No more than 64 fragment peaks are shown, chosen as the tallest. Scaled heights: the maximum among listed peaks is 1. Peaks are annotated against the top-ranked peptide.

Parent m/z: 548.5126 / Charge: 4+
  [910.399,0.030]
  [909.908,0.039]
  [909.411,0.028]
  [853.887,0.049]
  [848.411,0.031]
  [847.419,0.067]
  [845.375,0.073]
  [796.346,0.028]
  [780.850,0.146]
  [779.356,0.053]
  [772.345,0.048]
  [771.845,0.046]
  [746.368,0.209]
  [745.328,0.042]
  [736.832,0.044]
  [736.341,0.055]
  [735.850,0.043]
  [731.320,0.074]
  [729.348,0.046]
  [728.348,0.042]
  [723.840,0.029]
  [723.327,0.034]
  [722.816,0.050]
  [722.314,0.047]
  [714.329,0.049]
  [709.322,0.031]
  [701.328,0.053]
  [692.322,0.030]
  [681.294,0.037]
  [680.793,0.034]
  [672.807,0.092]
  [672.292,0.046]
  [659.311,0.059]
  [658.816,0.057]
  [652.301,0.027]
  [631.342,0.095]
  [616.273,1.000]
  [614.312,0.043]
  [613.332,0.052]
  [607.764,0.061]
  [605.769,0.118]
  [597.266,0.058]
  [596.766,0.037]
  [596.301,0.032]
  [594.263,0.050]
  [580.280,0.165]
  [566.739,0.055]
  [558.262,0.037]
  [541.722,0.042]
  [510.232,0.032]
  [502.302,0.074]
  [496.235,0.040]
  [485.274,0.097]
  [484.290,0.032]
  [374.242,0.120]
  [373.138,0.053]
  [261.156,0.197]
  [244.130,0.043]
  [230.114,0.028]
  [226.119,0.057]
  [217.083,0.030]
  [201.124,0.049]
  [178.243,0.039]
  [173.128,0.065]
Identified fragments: a2 at 173.128, b2 at 201.124, y2-NH3 at 244.130, y2 at 261.156, int DEQ at 373.138, y3 at 374.242, y4-H2O at 484.290, y4-NH3 at 485.274, y4 at 502.302, y10-H2O++ at 596.766, y10++ at 605.769, y5-H2O at 613.332, y5-NH3 at 614.312, y5 at 631.342, y6-NH3 at 729.348, y12++ at 735.850, y6 at 746.368, y13++ at 779.356, y7 at 847.419
First choice: VTQGTFSFLPDLTDEQINK and a calcium ion in place of two protons (+37.947 Da), position not fixed by the fragments
Match probability: 0.90
Neutral mass: 2190.021 Da

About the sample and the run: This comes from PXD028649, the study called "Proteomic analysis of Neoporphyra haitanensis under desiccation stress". The sample material stems from Pyropia haitanensis. Experimental condition: material: thalli; treatment: desiccation to 5% relative water content. Digest: trypsin. Tandem mass spectra were obtained on Orbitrap Fusion Lumos by means of HCD fragmentation.